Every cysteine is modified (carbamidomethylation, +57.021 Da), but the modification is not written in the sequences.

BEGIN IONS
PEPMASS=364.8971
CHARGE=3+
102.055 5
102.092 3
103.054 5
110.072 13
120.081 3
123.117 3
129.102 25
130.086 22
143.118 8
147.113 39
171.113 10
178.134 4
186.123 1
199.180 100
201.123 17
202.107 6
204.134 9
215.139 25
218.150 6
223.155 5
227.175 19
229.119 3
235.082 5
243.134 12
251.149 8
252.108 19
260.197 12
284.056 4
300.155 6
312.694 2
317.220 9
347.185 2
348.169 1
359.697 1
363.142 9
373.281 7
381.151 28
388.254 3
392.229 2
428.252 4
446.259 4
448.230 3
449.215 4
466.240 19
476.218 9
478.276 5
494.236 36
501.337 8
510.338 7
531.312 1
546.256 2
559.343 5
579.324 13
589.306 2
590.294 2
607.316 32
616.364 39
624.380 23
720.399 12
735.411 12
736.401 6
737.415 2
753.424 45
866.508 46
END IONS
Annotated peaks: immonium E at 102.055, immonium H at 110.072, y1-H2O at 129.102, y1-NH3 at 130.086, y1 at 147.113, a2 at 199.180, LE-CO internal at 215.139, HI-CO internal at 223.155, b2 at 227.175, LE internal at 243.134, HI internal at 251.149, NH internal at 252.108, y2 at 260.197, y5(2+) at 312.694, ENH-H2O internal at 363.142, y3 at 373.281, ENH internal at 381.151, NHIL internal at 478.276, LENH internal at 494.236, y4 at 510.338, y5 at 624.380, b6 at 720.399, y6-H2O at 735.411, y6-NH3 at 736.401, y6 at 753.424, y7 at 866.508
Proposed peptide: IILENHILK, probability 99%
Molecular formula: C51H89N13O13
Precursor error: -0.7 ppm
Bonds covered: 7 of 8
Taxon: Danio rerio
Measured neutral mass: 1091.669 Da
Residues the ladder does not order: none

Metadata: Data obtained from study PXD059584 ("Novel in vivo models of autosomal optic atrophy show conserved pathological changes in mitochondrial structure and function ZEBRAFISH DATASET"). Derived from Danio rerio. The proteins underwent trypsin digestion. Data were collected on Q Exactive. Note that fragments of known charge are reported as if singly charged.